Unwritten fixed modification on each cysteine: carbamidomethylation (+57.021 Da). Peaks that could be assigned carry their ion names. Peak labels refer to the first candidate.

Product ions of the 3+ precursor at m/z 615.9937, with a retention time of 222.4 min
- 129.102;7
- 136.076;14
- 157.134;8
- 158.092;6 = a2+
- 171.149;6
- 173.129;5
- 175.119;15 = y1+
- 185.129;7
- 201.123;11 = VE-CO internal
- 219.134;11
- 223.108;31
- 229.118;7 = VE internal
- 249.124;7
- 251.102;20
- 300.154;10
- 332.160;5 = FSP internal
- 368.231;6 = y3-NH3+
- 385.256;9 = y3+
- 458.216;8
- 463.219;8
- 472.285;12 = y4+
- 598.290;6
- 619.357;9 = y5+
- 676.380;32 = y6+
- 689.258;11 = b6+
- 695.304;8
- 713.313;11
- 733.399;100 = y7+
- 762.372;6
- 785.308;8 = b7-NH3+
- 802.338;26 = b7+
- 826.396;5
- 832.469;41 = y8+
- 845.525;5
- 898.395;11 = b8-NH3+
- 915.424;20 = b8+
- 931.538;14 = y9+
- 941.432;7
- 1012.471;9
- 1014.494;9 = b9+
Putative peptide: NACDVELLVVGGFSPLR
Certainty: 90%
Modifications: only the fixed ones
Formula: C81H132N22O25S
Calculated mass: 1844.9455 Da
Precursor error: +7.5 ppm
Share of listed intensity explained: 64%
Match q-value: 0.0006

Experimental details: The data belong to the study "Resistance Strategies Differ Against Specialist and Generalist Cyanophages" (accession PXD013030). The sample: organism: Synechococcus; treatment: cyanophage infection. Cleavage enzyme: trypsin. MS instrument: Q Exactive | fragmentation: HCD.